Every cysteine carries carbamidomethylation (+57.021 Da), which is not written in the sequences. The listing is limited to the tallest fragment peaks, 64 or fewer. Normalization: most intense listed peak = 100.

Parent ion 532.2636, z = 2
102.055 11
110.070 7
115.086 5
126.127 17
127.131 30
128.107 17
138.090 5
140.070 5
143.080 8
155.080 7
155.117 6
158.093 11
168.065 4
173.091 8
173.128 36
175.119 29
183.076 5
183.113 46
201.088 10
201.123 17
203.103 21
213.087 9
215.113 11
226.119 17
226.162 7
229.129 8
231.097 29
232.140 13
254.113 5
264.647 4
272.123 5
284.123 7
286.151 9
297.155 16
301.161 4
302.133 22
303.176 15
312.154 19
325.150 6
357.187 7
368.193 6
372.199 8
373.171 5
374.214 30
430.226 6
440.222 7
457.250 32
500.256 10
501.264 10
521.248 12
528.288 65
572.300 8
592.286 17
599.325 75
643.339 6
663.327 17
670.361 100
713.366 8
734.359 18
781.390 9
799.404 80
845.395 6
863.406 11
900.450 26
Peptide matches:
#1 VTEAAAM[Oxidation]AAGR, probability 99%
PTMs: oxidation on M7
Mass error: -0.1 ppm
From protein: Fructose-1,6-bisphosphatase (glpX, A0AA45LCX8)
Location: 25-35
Taxon: Actinosynnema pretiosum
Neutral mass: 1062.513 Da
Peak identities:
670.36: y8-CH4SO
799.40: y9-CH4SO
599.33: y7-CH4SO
528.29: y6-CH4SO
183.11: b2-H2O
173.13: a2
457.25: y5-CH4SO
374.21: y4
175.12: y1
900.45: y10-CH4SO
302.13: internal TEA
312.15: b3-H2O
734.36: y8
201.12: b2
592.29: y6
663.33: y7
303.18: y3
232.14: y2
521.25: y5
863.41: y9
158.09: y1-NH3
215.11: y2-NH3
102.06: Imm-E
286.15: y3-NH3
284.12: internal TEA-H2O
357.19: y4-NH3
845.40: y9-H2O
373.17: internal TEAA
254.11: internal EAA-H2O
272.12: internal EAA

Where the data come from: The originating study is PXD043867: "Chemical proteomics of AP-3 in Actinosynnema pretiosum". The specimen is from Actinosynnema pretiosum. The study asks which proteins of the ansamitocin P-3 (AP-3) producer Actinosynnema pretiosum bind its own product. Cell lysates were photo-crosslinked with an AP-3-derived diazirine-alkyne probe (QG-YNE) or a control probe lacking AP-3 (dead-YNE), enriched on streptavidin, and compared by TMT 2-plex in three assays with different UV exposure times. Sample conditions: strain: ATCC 31280; material: mycelium cell lysate; genotype: wild type; extract: photoaffinity probe pull-down, streptavidin enrichment; tmt mix: dead-YNE control probe (126) and QG-YNE AP-3 probe (127). Cleaved with trypsin. Spectra were recorded on Orbitrap Fusion Lumos using HCD fragmentation.